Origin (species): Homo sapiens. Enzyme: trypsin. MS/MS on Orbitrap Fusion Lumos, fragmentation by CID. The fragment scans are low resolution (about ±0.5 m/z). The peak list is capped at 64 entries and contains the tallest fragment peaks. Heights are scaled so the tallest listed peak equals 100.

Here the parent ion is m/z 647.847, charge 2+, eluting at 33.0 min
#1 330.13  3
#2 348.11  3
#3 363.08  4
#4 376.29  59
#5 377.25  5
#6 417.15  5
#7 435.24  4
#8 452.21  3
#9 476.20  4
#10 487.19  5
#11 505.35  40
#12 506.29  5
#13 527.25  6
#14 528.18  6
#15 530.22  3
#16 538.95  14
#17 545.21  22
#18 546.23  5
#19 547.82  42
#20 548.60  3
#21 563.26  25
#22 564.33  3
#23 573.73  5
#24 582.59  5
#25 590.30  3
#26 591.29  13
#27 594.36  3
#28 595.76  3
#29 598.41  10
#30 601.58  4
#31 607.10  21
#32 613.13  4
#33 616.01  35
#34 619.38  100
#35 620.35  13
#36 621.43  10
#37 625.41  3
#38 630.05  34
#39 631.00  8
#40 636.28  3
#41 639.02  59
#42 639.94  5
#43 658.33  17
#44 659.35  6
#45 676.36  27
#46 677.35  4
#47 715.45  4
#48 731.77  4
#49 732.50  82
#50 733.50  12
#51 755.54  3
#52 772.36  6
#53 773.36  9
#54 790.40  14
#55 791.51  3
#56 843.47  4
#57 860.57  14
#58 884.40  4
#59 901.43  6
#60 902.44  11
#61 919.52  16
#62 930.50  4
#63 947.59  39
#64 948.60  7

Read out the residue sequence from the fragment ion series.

Neutral mass 1293.679 Da (precursor m/z 647.847, 2+).

y ladder, starting at 19.018 for water plus a proton, read from the C-terminus:
y1 376.29: +357.27 = K(+229.16)
y2 505.35: +129.06 = E
y3 619.38: +114.03 = N
y4 732.50: +113.12 = L/I
y5 860.57: +128.07 = Q
y6 947.59: +87.02 = S
From the last y ion to the intact peptide (MH+): 347.10 = an unread stretch

b-ion series, N-terminus onward, starting at 1.007 (a proton):
b ion 348.11: +347.10 = an unread stretch
b ion 435.24: +87.13 = S
b ion 563.26: +128.02 = Q
b ion 676.36: +113.10 = L/I
b ion 790.40: +114.04 = N
b ion 919.52: +129.12 = E
The last b ion falls 357.16 short of MH+ minus water, which corresponds to K(+229.16)

These singly charged ions give only part of the sequence: [347.10 Da]SQLNEK[TMT6plex]. L stands for leucine or isoleucine, which have the same mass.

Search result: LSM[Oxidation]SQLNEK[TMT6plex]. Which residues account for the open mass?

- LSM[Oxidation]: calculated 347.151, observed 347.10
Calculated mass 1293.680 Da; observed 1293.679 Da.

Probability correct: 99%
Assignments:
ion	m/z
y1	376.29
y2	505.35
y3	619.38
y4	732.50
y5	860.57
y6	947.59
y7^2	547.82
y8^2	591.29
b3	348.11
b4	435.24
b5	563.26
b6	676.36
b7	790.40
b8	919.52
y4-17	715.45
y5-17	843.47
y6-17	930.50
y7-18^2	538.95
b3-18	330.13
b4-18	417.15
b5-18	545.21
b6-18	658.33
b7-18	772.36
b7-17	773.36
b8-18	901.43
b8-17	902.44
prec-18^2	639.02
y1 13C	377.25
y2 13C	506.29
b5 13C	564.33
y3 13C	620.35
b6 13C	677.35
y4 13C	733.50
b7 13C	791.51
y6 13C	948.60